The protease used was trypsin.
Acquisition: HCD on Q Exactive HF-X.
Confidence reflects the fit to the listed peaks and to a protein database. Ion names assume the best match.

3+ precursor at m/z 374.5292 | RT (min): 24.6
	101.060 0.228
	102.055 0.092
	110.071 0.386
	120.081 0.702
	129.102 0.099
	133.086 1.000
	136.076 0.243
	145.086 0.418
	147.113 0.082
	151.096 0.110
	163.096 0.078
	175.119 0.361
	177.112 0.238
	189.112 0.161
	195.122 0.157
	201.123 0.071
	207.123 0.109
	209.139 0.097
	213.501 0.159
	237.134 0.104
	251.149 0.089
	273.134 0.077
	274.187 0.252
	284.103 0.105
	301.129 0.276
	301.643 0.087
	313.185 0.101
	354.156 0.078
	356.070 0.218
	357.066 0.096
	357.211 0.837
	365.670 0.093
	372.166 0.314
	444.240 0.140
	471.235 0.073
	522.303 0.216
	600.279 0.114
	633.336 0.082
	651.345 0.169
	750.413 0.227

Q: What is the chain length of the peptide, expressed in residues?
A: A total of 9 residues.

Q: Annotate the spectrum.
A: 175.119 (y1 +R) | 274.187 (y2 +V) | 522.303 (y4 +FT) | 651.345 (y5 +E) | 750.413 (y6 +V) | 444.240 (y7++ +H) | 372.166 (b3 +AYH) | 471.235 (b4 +V) | 600.279 (b5 +E) | 633.336 (y5-H2O) | 354.156 (b3-H2O) | 102.055 (Imm-E) | 110.071 (Imm-H) | 120.081 (Imm-F) | 136.076 (Imm-Y)

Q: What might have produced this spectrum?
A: AYHVEFTVR
P(correct): 0.99

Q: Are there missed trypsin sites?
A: There are none.

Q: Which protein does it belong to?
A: Fetuin-B (fetub.L, A0A1L8GA27), residues 200 to 208.

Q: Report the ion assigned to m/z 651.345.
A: mz=651.345; ion=y5; description=the last 5 residues (EFTVR), charge 1+

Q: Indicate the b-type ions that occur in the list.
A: b3, b4 and b5.